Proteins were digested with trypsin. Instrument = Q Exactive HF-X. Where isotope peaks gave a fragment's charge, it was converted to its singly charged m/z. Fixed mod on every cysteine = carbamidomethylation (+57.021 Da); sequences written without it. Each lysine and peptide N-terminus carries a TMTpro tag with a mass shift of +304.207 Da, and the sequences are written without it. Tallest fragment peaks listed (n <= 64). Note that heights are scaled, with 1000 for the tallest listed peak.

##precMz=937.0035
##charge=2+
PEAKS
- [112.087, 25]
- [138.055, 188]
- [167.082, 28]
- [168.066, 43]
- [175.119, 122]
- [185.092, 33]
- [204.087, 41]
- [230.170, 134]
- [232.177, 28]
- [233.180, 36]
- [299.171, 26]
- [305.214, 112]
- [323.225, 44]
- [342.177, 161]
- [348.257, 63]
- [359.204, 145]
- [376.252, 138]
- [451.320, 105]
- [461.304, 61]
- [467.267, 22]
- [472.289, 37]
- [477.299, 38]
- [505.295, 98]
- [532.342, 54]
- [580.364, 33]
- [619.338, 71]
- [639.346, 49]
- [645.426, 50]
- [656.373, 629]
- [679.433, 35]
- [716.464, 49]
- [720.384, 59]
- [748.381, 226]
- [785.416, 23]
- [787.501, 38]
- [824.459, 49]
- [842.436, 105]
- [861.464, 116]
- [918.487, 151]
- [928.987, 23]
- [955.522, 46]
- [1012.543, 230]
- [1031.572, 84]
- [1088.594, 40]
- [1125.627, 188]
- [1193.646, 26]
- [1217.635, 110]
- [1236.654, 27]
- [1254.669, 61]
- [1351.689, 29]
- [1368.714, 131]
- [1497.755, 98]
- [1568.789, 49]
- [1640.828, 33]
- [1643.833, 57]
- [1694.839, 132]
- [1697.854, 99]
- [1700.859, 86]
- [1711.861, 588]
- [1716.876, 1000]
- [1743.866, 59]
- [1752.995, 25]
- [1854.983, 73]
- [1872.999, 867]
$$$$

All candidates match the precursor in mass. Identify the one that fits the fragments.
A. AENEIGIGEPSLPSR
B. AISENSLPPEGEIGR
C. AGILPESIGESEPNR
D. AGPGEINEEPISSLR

Option: A; peptide: AENEIGIGEPSLPSR.

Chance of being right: 99%
Ions assigned: 112.087 R-NH3 immonium | 167.082 PS-H2O internal | 175.119 y1 | 185.092 PS internal | 305.214 cleaved tag | 342.177 y3-NH3 | 348.257 a1 | 359.204 y3 | 376.252 b1 | 472.289 y4 | 477.299 a2 | 505.295 b2 | 619.338 b3 | 639.346 y6-NH3 | 656.373 y6 | 720.384 a4 | 748.381 b4 | 785.416 y7 | 842.436 y8 | 861.464 b5 | 918.487 b6 | 955.522 y9 | 1012.543 y10 | 1031.572 b7 | 1088.594 b8 | 1125.627 y11 | 1217.635 b9 | 1236.654 y12-H2O | 1254.669 y12 | 1351.689 y13-NH3 | 1368.714 y13 | 1497.755 y14 | 1872.999 precursor